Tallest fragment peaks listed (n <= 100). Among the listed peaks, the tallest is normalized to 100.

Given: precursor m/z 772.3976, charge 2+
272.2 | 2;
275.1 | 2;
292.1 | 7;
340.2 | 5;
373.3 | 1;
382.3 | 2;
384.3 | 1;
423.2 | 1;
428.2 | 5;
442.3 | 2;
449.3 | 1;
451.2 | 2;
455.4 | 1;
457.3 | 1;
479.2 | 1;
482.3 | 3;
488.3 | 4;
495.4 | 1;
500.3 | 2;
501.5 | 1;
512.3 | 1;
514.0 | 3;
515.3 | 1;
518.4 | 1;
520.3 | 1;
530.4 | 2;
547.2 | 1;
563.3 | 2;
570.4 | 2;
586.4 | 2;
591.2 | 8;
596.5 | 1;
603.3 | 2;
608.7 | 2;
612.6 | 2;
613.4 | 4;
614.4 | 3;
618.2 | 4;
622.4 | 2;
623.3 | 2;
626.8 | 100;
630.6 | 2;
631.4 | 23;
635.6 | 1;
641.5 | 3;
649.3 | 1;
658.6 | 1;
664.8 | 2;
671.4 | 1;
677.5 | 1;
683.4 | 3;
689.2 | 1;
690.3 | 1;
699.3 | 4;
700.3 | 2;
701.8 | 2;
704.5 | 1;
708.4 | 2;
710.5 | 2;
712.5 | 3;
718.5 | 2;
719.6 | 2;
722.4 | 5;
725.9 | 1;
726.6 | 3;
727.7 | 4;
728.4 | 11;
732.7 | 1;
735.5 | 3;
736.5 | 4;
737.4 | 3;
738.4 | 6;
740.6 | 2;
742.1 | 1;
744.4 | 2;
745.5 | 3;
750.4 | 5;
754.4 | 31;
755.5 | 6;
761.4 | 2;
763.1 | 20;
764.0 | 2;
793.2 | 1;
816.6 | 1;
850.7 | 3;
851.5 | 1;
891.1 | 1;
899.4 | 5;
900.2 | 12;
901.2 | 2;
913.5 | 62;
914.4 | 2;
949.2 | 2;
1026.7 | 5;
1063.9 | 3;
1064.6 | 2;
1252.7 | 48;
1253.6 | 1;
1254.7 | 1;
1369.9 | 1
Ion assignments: 530.4 -> y5, 745.5 -> y7 +NT, 913.5 -> y9 +PA, 1026.7 -> y10 +I, 514.0 -> y10(2+), 1252.7 -> y12 +PE, 626.8 -> y12(2+), 292.1 -> b2 +YQ, 728.4 -> b6, 275.1 -> b2-NH3, 710.5 -> b6-H2O, 603.3 -> a5, 631.4 -> y6 or b5, 763.1 -> precursor-H2O(2+), 914.4 -> y9 M+1, 1253.6 -> y12 M+1
Best candidate: YQPEIPANTGNIAR - 0.99
Mods: none
Molecular formula: C67H106N20O22
Calculated monoisotopic mass: 1542.7791 Da
Explained intensity: 56%
Cleavages seen: 6 of 13
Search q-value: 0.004
Source protein: Putative tRNA (cytidine(34)-2'-O)-methyltransferase (cspR, O31590)
Residues: 11-24
Organism: Bacillus subtilis
Precursor neutral mass: 1542.781 Da
Cleavage: one end was not made by the enzyme
Stretches of unproven order: Y1-Q2, P3-E4, N8-T9, G10-R14

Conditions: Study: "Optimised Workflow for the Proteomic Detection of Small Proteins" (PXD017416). Sample species: Bacillus subtilis subsp. subtilis str. 168. Sample conditions: strain: 168 trp+; material: cells; extract: trypsin digest; method: LTQ Orbitrap Elite, CID. Digestion was done with trypsin. Fragmentation was done with CID. Fragments were measured at unit resolution, so match them within 0.5 m/z.